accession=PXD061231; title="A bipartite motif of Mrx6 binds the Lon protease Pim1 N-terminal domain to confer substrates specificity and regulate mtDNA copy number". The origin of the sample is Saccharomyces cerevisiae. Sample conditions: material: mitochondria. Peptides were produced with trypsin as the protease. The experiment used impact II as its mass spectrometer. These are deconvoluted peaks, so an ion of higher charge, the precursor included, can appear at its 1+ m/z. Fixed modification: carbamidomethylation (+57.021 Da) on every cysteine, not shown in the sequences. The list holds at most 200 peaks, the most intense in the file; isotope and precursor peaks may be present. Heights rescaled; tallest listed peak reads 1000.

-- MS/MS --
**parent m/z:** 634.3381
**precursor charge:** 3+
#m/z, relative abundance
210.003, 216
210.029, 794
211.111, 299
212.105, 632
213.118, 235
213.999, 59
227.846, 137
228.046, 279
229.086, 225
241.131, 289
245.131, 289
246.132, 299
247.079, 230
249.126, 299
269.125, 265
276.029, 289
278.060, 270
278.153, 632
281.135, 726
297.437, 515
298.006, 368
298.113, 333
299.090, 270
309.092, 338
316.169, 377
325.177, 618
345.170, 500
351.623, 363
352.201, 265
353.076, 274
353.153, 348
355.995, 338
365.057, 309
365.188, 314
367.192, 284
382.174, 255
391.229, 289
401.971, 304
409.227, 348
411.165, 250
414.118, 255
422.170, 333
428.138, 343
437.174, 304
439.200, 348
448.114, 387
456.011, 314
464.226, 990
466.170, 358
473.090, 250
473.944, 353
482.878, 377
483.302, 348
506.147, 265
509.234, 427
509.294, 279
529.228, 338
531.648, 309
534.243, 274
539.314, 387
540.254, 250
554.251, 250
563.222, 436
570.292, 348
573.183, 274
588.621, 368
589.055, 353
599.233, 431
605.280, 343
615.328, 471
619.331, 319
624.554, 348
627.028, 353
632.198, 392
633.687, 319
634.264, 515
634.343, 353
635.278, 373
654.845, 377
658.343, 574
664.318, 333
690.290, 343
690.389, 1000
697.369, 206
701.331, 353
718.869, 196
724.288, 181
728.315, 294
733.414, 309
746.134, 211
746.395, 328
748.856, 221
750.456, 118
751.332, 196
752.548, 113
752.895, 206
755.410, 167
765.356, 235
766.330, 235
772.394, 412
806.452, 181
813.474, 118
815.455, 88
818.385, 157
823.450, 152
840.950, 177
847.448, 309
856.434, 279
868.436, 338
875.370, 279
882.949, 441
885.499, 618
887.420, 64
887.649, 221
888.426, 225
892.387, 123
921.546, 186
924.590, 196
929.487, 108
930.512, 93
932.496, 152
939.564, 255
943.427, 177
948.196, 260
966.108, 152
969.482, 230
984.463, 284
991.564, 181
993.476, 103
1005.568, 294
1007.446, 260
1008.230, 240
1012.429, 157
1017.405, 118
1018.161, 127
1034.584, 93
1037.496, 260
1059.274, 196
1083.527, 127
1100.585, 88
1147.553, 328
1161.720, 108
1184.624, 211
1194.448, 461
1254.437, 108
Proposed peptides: {"MVNLSLGGDPNLILASMR": "90%"}
Modified residues: none | Theoretical neutral mass: 1899.9910 Da | Mass error: +0.8 ppm | Backbone bonds with an ion: 6 of 17 | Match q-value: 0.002 | Species: Saccharomyces cerevisiae | Order not fixed by the main ion series: M1-L6, N11-L12, A15-R18
Assigned peaks: 464.226 = y4+, 658.343 = b6+, 690.389 = y6+, 697.369 = b7-H2O+, 772.394 = b8+, 887.420 = b9+, 984.463 = b10+